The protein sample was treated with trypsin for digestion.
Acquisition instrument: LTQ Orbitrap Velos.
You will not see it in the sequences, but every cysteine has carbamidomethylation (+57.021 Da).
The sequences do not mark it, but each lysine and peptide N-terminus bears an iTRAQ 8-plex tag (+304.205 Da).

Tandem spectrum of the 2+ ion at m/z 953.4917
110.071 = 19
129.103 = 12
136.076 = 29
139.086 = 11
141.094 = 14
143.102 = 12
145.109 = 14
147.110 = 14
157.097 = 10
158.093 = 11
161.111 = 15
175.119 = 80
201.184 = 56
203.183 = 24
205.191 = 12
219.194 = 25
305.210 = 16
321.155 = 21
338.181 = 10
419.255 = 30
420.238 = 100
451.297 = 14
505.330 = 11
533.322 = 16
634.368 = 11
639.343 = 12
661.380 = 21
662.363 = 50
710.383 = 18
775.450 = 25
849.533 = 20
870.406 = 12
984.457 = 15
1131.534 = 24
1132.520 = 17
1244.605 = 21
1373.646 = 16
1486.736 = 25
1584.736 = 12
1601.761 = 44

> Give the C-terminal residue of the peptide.
The residue is arginine (R).

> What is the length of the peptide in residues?
13 amino acid residues.

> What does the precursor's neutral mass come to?
Taking the proton mass 1.00728 off the m/z and then multiplying by 2 gives 1904.969 Da.

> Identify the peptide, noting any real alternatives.
- N[Deamidated]LEIFNCASTLYR: very strong

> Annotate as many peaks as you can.
mz,ion
136.076,Y immonium
158.093,y1-NH3
175.119,y1
305.210,whole tag
321.155,y2-NH3
338.181,y2
420.238,b1
505.330,a2
533.322,b2
634.368,a3
639.343,y5
662.363,b3
710.383,y6
775.450,b4
870.406,y7
984.457,y8
1131.534,y9
1244.605,y10
1373.646,y11
1486.736,y12